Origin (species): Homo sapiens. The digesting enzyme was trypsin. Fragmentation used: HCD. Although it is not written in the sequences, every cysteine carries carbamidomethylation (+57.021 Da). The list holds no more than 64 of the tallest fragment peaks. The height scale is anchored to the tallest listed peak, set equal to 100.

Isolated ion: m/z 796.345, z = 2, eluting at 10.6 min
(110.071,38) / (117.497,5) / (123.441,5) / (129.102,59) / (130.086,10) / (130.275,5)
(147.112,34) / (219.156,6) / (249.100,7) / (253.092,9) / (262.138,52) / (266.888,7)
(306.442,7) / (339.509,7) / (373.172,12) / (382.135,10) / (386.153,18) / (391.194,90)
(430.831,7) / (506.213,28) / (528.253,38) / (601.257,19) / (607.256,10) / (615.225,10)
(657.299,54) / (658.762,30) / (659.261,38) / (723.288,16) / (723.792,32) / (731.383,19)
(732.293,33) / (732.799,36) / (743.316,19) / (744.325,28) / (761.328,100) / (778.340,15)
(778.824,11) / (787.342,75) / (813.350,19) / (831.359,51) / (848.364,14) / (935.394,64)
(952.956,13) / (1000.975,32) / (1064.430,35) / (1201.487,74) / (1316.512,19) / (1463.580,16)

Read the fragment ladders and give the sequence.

The neutral mass calculated from the precursor m/z 796.345 and charge 2+ is 1590.675 Da.

y series, read from the C-terminus, starting from water plus a proton (19.018):
y1 147.112: +128.094 = K
y2 262.138: +115.026 = D
y4 506.213: +244.075 = a gap consistent with D + E, or M(+15.99) + P
y5 607.256: +101.043 = T
y7 761.328: +154.072 = a gap consistent with G + P
y8 848.364: +87.036 = S
y9 935.394: +87.030 = S
y10 1064.430: +129.036 = E
y11 1201.487: +137.057 = H
y12 1316.512: +115.025 = D
y13 1463.580: +147.068 = F
Subtract the last y ion from the whole peptide (MH+): 128.10 = K

b series from the N-terminal end, starting value H+ (1.007):
b(n) 391.194: +390.187 = unidentified residues
b(n) 528.253: +137.059 = H
b(n) 657.299: +129.046 = E
b(n) 744.325: +87.026 = S
b(n) 831.359: +87.034 = S

These steps get as far as KFDHESS[154.072 Da]T[244.075 Da]DK, leaving the gaps open.

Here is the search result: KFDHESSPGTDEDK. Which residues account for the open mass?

The gap of 154.072 is PG, calculated 154.074.
The gap of 244.075 is DE, calculated 244.070.
Total: 1590.680 Da calculated, 1590.675 Da from the precursor.

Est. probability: 99%
Identified fragments:
110.071: immonium H
129.102: y(1)-H2O
130.086: y(1)-NH3
147.112: y(1)
253.092: internal-DH
262.138: y(2)
373.172: y(3)-H2O
382.135: internal-DHE
391.194: b(3)
506.213: y(4)
528.253: b(4)
601.257: b(11)++
607.256: y(5)
615.225: internal-PGTDED
657.299: b(5)
658.762: y(12)++
659.261: y(12)++ iso1
723.288: b(13)++
723.792: y(13)-NH3++
732.293: y(13)++
732.799: y(13)++ iso1
743.316: y(7)-H2O
744.325: b(6)
761.328: y(7)
787.342: prec-H2O++
813.350: b(7)-H2O
831.359: b(7)
848.364: y(8)
935.394: y(9)
1064.430: y(10)
1201.487: y(11)
1316.512: y(12)
1463.580: y(13)